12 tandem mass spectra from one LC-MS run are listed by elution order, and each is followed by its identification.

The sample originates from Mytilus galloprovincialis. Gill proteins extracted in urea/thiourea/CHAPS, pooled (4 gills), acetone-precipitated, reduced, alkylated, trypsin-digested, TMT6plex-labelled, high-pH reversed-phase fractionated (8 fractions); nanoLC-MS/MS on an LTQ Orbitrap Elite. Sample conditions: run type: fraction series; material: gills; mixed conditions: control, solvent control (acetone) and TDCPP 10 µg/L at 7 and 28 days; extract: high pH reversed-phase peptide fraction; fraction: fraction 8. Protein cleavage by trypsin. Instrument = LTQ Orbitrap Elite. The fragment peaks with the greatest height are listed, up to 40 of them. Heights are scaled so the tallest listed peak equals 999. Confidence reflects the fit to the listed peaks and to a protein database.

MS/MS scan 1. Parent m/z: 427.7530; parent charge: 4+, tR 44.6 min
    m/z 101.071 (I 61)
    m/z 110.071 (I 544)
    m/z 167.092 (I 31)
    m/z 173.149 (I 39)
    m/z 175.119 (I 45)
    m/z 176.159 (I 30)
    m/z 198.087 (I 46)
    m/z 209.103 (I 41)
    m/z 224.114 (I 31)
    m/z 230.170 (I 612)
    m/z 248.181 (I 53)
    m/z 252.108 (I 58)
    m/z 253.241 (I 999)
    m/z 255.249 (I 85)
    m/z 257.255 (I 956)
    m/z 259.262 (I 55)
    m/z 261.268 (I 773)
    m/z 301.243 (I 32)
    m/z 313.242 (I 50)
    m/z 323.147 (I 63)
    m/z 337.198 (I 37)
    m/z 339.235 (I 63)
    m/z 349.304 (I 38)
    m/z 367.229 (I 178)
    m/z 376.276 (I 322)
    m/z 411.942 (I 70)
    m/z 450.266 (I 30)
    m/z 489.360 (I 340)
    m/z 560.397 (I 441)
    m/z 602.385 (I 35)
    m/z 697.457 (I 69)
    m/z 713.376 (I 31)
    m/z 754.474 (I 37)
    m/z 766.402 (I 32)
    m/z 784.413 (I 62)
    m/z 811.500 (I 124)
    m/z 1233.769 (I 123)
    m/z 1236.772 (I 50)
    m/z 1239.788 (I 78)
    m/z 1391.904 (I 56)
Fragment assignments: 376.276 -> y1, 489.360 -> y2, 560.397 -> y3, 697.457 -> y4, 754.474 -> y5, 811.500 -> y6, 367.229 -> b1, 713.376 -> b5, 784.413 -> b6, 450.266 -> b2-H2O, 766.402 -> b6-H2O, 339.235 -> a1, 252.108 -> internal GGH, 323.147 -> internal GGHA, 110.071 -> imm(H), 230.170 -> whole tag
ID: [TMT6plex]-HTTGSALGGHAIK[TMT6plex]
Match confidence: high
Precursor error: -0.3 ppm

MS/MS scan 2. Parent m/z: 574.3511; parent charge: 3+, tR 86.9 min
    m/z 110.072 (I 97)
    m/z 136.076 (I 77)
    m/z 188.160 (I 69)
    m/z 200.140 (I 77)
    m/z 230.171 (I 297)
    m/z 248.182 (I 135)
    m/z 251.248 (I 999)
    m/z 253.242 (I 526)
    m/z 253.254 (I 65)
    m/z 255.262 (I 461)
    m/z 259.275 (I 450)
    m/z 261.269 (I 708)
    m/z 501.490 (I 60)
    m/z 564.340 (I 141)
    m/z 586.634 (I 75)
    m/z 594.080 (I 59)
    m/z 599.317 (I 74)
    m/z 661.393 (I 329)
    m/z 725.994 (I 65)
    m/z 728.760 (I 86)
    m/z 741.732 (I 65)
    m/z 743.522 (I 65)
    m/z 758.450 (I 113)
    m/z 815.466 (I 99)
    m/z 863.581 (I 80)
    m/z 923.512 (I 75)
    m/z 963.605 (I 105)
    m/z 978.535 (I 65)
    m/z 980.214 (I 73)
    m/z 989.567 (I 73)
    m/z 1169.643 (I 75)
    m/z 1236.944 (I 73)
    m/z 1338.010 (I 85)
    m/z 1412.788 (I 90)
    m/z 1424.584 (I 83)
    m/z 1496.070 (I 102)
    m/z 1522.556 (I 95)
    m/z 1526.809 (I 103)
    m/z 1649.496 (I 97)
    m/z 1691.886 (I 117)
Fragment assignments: 564.340 -> y3, 661.393 -> y4, 758.450 -> y5, 815.466 -> y6, 978.535 -> y7, 743.522 -> b3, 963.605 -> b5, 136.076 -> imm(Y), 230.171 -> whole tag
ID: [TMT6plex]-K[TMT6plex]GVYGPPMGK[TMT6plex]
Match confidence: high
Precursor error: +0.0 ppm

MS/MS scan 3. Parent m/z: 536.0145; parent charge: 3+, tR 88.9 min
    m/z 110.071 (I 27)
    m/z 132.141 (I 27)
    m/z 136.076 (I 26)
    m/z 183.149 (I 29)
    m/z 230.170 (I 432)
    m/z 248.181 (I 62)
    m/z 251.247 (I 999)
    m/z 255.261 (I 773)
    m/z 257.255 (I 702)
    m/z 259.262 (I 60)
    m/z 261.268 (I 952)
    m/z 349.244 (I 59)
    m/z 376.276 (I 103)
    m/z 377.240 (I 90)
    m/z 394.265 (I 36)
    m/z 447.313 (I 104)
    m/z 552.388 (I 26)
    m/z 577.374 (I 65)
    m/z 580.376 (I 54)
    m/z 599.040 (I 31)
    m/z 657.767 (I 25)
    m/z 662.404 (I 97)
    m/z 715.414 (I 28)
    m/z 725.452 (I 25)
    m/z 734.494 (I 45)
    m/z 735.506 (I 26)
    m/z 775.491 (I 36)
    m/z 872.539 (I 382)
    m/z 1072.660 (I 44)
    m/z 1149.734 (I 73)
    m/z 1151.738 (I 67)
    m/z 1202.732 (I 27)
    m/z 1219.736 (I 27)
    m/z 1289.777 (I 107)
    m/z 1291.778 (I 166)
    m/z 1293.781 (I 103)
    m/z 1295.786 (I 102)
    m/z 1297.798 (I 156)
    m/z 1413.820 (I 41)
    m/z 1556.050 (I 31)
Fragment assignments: 376.276 -> y1, 447.313 -> y2, 662.404 -> y4, 775.491 -> y5, 872.539 -> y6, 377.240 -> b1, 734.494 -> b2, 349.244 -> a1, 230.170 -> whole tag
ID: [TMT6plex]-FK[TMT6plex]PLSQAK[TMT6plex]
Match confidence: high
Precursor error: -0.4 ppm

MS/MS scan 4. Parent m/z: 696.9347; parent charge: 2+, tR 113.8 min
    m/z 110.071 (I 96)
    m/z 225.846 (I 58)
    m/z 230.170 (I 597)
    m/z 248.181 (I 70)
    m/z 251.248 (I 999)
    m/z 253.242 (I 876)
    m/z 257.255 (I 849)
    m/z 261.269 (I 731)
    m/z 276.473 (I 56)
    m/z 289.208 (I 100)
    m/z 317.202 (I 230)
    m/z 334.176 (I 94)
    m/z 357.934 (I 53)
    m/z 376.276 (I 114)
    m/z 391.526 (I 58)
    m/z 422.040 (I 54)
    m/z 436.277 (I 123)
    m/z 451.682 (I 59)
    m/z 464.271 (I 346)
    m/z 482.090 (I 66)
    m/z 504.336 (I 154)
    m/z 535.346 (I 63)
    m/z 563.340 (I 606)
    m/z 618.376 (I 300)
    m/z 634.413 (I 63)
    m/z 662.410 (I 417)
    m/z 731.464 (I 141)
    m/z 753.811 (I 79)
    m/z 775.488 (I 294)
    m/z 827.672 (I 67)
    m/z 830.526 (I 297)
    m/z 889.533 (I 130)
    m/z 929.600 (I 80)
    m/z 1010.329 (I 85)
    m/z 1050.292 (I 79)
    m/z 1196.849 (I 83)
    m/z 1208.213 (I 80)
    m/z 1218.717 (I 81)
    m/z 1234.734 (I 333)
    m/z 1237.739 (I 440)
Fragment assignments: 376.276 -> y1, 504.336 -> y2, 618.376 -> y3, 731.464 -> y4, 830.526 -> y5, 929.600 -> y6, 317.202 -> b1, 464.271 -> b2, 563.340 -> b3, 662.410 -> b4, 775.488 -> b5, 889.533 -> b6, 289.208 -> a1, 436.277 -> a2, 535.346 -> a3, 634.413 -> a4, 230.170 -> whole tag
ID: [TMT6plex]-SFVVINQK[TMT6plex]
Match confidence: high
Precursor error: +0.4 ppm

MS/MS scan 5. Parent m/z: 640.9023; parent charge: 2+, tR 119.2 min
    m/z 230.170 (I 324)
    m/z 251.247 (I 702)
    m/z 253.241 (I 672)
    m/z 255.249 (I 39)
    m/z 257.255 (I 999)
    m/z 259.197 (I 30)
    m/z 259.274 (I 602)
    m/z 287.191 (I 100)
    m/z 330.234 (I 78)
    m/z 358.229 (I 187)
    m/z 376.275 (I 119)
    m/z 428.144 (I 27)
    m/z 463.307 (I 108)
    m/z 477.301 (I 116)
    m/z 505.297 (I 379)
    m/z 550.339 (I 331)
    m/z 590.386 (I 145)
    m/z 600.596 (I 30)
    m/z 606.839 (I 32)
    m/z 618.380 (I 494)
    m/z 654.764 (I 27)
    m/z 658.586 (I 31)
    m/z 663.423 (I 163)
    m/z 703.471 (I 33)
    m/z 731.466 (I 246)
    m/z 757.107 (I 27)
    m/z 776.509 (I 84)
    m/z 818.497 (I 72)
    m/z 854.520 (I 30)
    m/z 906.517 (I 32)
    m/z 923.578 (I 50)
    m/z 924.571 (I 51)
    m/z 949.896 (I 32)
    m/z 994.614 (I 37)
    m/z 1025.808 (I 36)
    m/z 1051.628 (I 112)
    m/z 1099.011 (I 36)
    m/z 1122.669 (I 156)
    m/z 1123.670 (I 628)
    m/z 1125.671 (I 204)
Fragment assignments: 376.275 -> y1, 463.307 -> y2, 550.339 -> y3, 663.423 -> y4, 776.509 -> y5, 923.578 -> y6, 994.614 -> y7, 287.191 -> b1, 358.229 -> b2, 505.297 -> b3, 618.380 -> b4, 731.466 -> b5, 818.497 -> b6, 259.197 -> a1, 330.234 -> a2, 477.301 -> a3, 590.386 -> a4, 703.471 -> a5, 230.170 -> whole tag
ID: [TMT6plex]-GAFLISSK[TMT6plex]
Match confidence: high
Precursor error: -0.4 ppm

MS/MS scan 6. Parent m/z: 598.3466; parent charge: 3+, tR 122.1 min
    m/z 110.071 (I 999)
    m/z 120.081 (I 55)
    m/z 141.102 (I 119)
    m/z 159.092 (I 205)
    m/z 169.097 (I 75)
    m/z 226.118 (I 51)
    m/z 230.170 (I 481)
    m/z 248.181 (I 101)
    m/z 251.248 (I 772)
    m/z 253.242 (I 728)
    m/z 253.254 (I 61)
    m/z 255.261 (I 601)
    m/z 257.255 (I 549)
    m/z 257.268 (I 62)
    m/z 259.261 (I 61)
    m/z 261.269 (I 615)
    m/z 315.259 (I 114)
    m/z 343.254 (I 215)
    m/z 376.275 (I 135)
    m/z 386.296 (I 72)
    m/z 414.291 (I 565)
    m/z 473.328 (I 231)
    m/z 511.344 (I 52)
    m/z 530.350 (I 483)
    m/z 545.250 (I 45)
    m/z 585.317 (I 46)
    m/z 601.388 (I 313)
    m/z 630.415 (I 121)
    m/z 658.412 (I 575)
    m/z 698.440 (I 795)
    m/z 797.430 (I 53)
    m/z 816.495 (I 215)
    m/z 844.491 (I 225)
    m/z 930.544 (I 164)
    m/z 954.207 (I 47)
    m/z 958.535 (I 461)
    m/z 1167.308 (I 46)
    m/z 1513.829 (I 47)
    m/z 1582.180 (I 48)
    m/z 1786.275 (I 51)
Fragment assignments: 376.275 -> y1, 473.328 -> y2, 530.350 -> y3, 601.388 -> y4, 698.440 -> y5, 343.254 -> b1, 414.291 -> b2, 511.344 -> b3, 658.412 -> b4, 844.491 -> b5, 958.535 -> b6, 315.259 -> a1, 386.296 -> a2, 630.415 -> a4, 816.495 -> a5, 930.544 -> a6, 141.102 -> internal AP-CO, 169.097 -> internal AP, 226.118 -> internal PAG, 545.250 -> internal PFWN, 110.071 -> imm(H), 120.081 -> imm(F), 159.092 -> imm(W), 230.170 -> whole tag
ID: [TMT6plex]-LAPFWNHPAGPK[TMT6plex]
Match confidence: high
Precursor error: -0.6 ppm

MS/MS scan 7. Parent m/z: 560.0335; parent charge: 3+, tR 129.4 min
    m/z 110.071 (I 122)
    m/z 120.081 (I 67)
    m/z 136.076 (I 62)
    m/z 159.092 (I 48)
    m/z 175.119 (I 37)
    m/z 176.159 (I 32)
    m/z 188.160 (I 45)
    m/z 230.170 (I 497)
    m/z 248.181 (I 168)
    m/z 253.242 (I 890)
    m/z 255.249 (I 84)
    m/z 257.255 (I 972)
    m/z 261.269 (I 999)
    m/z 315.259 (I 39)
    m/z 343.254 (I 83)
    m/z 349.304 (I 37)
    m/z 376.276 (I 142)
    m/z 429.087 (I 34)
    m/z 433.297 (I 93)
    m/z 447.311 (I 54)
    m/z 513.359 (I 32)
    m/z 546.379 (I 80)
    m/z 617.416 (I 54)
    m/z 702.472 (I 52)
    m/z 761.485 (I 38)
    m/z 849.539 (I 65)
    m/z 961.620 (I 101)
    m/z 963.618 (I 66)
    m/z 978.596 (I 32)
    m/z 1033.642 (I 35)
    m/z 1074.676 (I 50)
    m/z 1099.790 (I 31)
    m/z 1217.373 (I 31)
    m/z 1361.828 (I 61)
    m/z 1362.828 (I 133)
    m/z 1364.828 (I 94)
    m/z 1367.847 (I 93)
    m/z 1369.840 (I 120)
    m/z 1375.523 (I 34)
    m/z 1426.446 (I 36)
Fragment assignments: 376.276 -> y1, 433.297 -> y2, 546.379 -> y3, 702.472 -> y5, 849.539 -> y6, 343.254 -> b1, 1033.642 -> b5, 315.259 -> a1, 120.081 -> imm(F), 230.170 -> whole tag
ID: [TMT6plex]-LK[TMT6plex]EFGVLGK[TMT6plex]
Match confidence: fairly high
Precursor error: -0.7 ppm

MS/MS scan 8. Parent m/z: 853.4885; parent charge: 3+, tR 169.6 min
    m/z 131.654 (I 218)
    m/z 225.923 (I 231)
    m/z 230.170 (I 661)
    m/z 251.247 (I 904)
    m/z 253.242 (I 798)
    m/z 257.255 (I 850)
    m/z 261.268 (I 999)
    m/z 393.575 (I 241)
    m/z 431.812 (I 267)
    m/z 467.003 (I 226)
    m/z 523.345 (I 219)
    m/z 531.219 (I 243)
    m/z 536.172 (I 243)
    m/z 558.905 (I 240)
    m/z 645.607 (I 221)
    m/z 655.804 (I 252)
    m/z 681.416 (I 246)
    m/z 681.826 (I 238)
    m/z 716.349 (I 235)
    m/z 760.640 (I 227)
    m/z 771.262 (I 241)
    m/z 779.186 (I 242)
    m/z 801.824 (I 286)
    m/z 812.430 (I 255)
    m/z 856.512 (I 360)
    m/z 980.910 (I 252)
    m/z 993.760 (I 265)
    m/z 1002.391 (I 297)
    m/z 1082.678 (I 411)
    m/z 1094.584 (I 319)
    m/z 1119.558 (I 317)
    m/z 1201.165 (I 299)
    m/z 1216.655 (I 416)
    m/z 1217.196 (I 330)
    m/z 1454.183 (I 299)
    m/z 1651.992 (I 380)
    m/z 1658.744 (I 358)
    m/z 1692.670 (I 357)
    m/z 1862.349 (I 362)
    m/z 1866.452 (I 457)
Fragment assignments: 523.345 -> y2, 856.512 -> y5, 1082.678 -> y7, 1216.655 -> b7, 230.170 -> whole tag
ID: [TMT6plex]-TK[TMT6plex]PSNDDM[Oxidation]LIIYGLFK[TMT6plex]
Match confidence: fairly high
Precursor error: +0.1 ppm

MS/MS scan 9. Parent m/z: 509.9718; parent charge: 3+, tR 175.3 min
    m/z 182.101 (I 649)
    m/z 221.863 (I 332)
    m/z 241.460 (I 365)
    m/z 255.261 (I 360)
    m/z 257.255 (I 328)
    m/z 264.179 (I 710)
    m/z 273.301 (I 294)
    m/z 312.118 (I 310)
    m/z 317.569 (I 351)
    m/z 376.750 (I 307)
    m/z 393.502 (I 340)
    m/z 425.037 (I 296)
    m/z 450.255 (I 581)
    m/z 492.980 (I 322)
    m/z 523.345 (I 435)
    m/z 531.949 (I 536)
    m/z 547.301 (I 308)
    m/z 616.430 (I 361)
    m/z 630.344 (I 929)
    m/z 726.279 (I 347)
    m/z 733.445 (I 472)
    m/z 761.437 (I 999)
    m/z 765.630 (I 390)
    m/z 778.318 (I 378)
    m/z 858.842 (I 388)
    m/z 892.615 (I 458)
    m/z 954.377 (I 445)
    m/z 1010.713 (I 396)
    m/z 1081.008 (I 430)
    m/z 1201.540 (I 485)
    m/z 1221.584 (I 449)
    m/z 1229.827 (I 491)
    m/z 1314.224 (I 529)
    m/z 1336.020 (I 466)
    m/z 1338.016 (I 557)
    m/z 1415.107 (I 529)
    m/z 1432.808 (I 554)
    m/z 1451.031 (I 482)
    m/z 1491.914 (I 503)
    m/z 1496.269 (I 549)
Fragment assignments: 523.345 -> y2, 450.255 -> b2, 547.301 -> b3, 761.437 -> b5, 630.344 -> b4-H2O, 733.445 -> a5
ID: [TMT6plex]-GYPTLLMFK[TMT6plex]
Match confidence: fairly high
Precursor error: -0.1 ppm

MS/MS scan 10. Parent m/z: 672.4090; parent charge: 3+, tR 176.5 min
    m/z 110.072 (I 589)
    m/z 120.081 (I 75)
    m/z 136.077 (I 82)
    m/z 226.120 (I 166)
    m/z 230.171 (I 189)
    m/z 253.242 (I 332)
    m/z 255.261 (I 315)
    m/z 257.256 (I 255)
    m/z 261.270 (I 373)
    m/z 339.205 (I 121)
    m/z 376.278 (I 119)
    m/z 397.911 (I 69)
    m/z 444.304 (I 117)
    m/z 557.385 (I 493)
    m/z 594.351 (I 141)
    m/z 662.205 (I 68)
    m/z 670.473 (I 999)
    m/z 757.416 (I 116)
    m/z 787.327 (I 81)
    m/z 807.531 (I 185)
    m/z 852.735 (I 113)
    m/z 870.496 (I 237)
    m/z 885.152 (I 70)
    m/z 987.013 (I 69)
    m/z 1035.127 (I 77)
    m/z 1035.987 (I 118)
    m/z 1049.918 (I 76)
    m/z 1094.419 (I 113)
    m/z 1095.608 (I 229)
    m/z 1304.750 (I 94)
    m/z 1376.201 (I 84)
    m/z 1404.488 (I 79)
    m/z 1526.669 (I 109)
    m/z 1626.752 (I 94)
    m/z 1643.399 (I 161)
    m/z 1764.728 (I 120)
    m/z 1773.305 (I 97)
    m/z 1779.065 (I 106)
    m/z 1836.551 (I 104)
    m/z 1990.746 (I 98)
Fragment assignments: 376.278 -> y1, 594.351 -> y3, 757.416 -> y4, 870.496 -> y5, 1095.608 -> y7, 444.304 -> b2, 557.385 -> b3, 670.473 -> b4, 807.531 -> b5, 226.120 -> internal PQ, 339.205 -> internal IPQ, 110.072 -> imm(H), 136.077 -> imm(Y), 230.171 -> whole tag
ID: [TMT6plex]-LTLLHIPQLYSMK[TMT6plex]
Match confidence: high
Precursor error: -0.2 ppm

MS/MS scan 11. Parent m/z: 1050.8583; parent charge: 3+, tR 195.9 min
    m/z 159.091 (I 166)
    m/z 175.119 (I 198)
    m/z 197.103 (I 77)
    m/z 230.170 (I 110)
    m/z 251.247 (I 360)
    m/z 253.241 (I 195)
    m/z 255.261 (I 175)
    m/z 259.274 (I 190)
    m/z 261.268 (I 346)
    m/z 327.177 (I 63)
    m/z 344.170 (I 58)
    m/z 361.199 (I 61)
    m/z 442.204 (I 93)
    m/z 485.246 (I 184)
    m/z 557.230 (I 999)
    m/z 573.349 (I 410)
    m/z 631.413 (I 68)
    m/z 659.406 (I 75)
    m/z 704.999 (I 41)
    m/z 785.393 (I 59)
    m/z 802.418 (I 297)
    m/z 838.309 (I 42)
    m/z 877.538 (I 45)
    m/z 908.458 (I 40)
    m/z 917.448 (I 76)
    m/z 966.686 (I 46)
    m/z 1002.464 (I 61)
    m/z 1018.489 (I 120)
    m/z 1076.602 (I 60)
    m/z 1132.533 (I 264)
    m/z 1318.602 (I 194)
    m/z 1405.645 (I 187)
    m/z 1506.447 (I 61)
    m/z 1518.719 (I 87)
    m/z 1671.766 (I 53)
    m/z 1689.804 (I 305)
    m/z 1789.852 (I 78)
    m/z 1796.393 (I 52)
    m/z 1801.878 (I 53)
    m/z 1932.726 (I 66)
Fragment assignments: 175.119 -> y1, 361.199 -> y2, 573.349 -> y4, 802.418 -> y6, 917.448 -> y7, 1018.489 -> y8, 1132.533 -> y9, 1318.602 -> y10, 1405.645 -> y11, 1518.719 -> y12, 1689.804 -> y14, 327.177 -> b3, 442.204 -> b4, 557.230 -> b5, 344.170 -> y2-NH3, 785.393 -> y6-NH3, 1671.766 -> y14-H2O, 908.458 -> b15-NH3++, 659.406 -> internal PGK[TMT6plex]F, 159.091 -> imm(W), 230.170 -> whole tag
ID: [Acetyl]-AGRDDPGK[TMT6plex]FFVGNLSWNTDNDVLWR
Match confidence: high
Precursor error: +0.3 ppm

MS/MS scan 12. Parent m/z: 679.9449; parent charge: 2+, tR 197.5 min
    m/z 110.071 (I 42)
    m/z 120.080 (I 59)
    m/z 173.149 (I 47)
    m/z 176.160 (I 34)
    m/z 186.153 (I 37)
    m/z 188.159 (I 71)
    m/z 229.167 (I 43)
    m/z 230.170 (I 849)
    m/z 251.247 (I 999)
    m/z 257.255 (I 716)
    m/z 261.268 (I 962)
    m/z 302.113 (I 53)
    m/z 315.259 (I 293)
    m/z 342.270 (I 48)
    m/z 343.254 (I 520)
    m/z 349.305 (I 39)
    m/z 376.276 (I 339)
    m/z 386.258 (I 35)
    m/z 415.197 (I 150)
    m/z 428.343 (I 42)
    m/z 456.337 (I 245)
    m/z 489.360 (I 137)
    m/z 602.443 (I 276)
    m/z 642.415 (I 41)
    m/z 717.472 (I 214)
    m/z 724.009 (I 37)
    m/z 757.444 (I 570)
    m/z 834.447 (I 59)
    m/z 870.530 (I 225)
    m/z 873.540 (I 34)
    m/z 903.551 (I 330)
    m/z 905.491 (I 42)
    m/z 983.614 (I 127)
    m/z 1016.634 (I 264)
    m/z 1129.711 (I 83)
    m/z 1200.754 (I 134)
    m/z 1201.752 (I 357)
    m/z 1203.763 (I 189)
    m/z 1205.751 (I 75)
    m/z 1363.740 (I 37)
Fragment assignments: 376.276 -> y1, 489.360 -> y2, 602.443 -> y3, 717.472 -> y4, 903.551 -> y5, 1016.634 -> y6, 343.254 -> b1, 456.337 -> b2, 642.415 -> b3, 757.444 -> b4, 870.530 -> b5, 983.614 -> b6, 315.259 -> a1, 428.343 -> a2, 302.113 -> internal WD, 415.197 -> internal IWD, 230.170 -> whole tag
ID: [TMT6plex]-IIWDLIK[TMT6plex]
Match confidence: high
Precursor error: +1.0 ppm